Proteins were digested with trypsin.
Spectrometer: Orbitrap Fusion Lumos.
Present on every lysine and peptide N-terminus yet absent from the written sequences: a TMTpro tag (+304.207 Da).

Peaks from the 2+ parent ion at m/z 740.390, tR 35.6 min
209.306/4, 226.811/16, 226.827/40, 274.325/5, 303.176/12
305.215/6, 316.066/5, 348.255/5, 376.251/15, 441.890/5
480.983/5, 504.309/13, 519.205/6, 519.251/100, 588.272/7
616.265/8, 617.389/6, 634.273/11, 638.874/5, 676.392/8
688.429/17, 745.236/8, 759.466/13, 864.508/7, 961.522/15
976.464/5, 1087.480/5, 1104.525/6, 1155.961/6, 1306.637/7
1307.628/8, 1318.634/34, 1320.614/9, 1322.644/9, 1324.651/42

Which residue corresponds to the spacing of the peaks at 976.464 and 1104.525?
Gap: 128.061 | Match: glutamine (Q) | Residue mass: 128.059

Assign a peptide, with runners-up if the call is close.
AQLAASN[Deamidated]SEAGR (99%)

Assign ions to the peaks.
y5 (519.251) | b4 (688.429) | b1 (376.251) | b7 (961.522) | b5 (759.466) | b2 (504.309) | y3 (303.176) | y6 (634.273) | y6-18 (616.265) | b3 (617.389) | y11 (1104.525) | tag ion (305.215) | a1 (348.255) | y10 (976.464)

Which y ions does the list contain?
y3, y5, y6, y10 and y11.

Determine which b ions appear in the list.
b1, b2, b3, b4, b5 and b7.

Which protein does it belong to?
Tyrosine--tRNA ligase (tyrS, Q6MNQ2), residues 350 to 361.